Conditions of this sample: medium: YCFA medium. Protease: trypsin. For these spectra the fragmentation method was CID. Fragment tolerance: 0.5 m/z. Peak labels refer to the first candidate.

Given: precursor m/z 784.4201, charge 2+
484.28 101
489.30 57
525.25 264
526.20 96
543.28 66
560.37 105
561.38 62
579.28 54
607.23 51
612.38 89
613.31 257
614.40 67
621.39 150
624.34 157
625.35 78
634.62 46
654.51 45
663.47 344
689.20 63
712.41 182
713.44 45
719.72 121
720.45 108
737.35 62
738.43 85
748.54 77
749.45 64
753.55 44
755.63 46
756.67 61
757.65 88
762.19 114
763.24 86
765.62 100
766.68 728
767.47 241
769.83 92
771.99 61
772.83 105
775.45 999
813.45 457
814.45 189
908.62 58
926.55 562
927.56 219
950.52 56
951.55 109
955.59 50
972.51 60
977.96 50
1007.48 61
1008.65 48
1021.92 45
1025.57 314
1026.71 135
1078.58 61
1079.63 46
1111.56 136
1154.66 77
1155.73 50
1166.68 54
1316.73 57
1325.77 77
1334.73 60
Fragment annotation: 484.28 y4; 613.31 y5 +E; 712.41 y6 +V; 813.45 y7 +T; 926.55 y8 +L; 1025.57 y9 +V; 1154.66 y10 +E; 1325.77 y12 +GN; 663.47 y12++; 543.28 b5; 955.59 b9; 1334.73 b12 +EHL; 525.25 b5-H2O; 624.34 b6-H2O; 737.35 b7-H2O; 738.43 b7-NH3; 1316.73 b12-H2O; 775.45 p-H2O++; 713.44 y6 iso1; 814.45 y7 iso1; 927.56 y8 iso1; 1026.71 y9 iso1; 1155.73 y10 iso1
Candidates:
* EIGNEVLTVEHLSK (prob. 0.99)
Modified residues: none; Formula: C68H114N18O24; Error: +0.2 ppm; Explained intensity: 55%; Bonds covered: 9 of 13; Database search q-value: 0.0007; From protein: ATPase components of ABC transporters with duplicated ATPase domains (SAMN02745229_00952, A0A1M5W8L7); Species: Butyrivibrio fibrisolvens; Precursor neutral mass: 1566.826 Da